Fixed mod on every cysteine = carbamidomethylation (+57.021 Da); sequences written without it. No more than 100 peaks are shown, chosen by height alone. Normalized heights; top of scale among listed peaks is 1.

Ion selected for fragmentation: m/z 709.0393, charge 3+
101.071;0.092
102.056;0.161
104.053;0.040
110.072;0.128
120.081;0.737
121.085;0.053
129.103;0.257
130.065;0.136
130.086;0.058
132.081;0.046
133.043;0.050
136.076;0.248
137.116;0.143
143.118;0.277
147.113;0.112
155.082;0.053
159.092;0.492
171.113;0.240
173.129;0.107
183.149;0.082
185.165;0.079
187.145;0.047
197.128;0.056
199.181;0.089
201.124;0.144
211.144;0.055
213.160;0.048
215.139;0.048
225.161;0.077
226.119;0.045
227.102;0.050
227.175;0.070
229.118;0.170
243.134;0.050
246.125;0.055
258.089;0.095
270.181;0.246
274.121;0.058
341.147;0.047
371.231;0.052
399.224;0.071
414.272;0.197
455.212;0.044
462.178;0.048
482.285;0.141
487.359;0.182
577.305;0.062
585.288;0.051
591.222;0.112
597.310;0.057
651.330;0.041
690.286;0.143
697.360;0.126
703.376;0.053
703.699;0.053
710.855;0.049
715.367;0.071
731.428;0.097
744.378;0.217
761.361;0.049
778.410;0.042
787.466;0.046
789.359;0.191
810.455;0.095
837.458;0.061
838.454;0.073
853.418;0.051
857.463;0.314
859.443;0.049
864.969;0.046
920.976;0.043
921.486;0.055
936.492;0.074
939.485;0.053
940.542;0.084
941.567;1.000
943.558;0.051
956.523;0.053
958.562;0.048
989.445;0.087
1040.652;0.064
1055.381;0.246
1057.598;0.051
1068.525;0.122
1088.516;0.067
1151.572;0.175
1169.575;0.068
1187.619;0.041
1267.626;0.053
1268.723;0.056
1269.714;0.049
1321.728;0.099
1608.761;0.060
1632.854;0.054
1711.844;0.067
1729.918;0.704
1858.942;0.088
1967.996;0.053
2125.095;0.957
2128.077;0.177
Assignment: RPENSLLEETVLFDHAVR
Reliability: very strong, 99%
Modified residues: none | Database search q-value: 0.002 | Protein match: U3 small nucleolar ribonucleoprotein protein MPP10 (MPHOSPH10, A0A8V0ZUM7) | Species: Gallus gallus | Order not fixed by the main ion series: R1-P2, E3-L6, H15-R18
Ions assigned: 102.056 imm(E), 110.072 imm(H), 120.081 imm(F), 121.085 imm(F) isotope, 341.147 PEN internal, 482.285 y4, 585.288 b10 2+, 597.310 y5, 697.360 b6, 703.376 p-NH3 3+, 744.378 y6, 810.455 b7, 857.463 y7, 921.486 b8-H2O, 936.492 y16 2+, 939.485 b8, 956.523 y8, 1057.598 y9, 1068.525 b9, 1151.572 b10-H2O, 1169.575 b10, 2125.095 p

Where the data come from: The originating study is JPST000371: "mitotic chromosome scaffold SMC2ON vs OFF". Sample: Gallus gallus. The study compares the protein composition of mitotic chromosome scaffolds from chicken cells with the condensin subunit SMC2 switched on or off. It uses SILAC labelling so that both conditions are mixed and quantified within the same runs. Sample details: material: mitotic chromosome scaffold; silac mix: SMC2 on versus SMC2 off. The peptides result from digestion with trypsin. Instrument used: LTQ Orbitrap Velos.